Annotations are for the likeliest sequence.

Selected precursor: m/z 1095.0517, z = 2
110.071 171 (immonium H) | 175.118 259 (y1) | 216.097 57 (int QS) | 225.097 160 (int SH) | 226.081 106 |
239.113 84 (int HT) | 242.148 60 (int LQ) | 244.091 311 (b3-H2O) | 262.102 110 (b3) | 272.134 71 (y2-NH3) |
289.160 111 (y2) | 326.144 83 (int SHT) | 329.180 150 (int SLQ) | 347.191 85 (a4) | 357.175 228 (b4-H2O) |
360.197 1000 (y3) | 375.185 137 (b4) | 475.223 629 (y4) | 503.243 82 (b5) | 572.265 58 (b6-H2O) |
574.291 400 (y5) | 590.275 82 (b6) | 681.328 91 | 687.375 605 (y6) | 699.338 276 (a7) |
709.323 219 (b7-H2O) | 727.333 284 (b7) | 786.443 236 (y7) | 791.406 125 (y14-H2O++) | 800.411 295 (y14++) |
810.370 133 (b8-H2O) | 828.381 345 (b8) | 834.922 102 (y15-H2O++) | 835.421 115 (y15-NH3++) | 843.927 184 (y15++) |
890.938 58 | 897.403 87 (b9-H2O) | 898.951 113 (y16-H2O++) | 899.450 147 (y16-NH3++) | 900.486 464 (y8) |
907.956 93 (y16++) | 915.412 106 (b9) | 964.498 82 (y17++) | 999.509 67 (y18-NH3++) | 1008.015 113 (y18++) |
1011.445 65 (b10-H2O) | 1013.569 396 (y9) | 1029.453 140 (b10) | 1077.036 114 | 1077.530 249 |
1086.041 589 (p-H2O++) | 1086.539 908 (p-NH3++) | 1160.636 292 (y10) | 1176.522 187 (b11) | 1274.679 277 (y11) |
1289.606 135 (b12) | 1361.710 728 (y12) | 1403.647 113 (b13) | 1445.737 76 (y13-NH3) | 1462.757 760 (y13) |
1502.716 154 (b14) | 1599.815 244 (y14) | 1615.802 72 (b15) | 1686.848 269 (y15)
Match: SSSLQSHTSNFLNVLVDANR
Certainty: 0.99
Chemical formula: C92H149N29O33; Explained intensity: 96%; Bond coverage: 18 of 19; From protein: ATP synthase subunit delta, chloroplastic (ATPD, Q9SSS9)

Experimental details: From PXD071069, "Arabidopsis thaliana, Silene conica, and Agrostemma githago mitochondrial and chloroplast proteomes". The study asks how loss of mitochondrial tRNA and ribosomal protein genes has reshaped the mitochondrial translation machinery, by comparing proteomes of purified mitochondria, purified chloroplasts and total leaf tissue across flowering plants with different mitochondrial gene content. Two biological replicates were taken per species and sample type. This subset holds the Arabidopsis thaliana purified chloroplast replicates. The sample: organism: Arabidopsis thaliana; strain: Col-0; material: purified chloroplasts from rosette leaves; time: about 9 weeks after sowing; medium: potting mix, short day (10 h light); extract: PreOmics iST lysis, S-trap tryptic digest. Digestion of the proteins employed trypsin. Fragmentation by HCD; spectra measured on Q Exactive HF.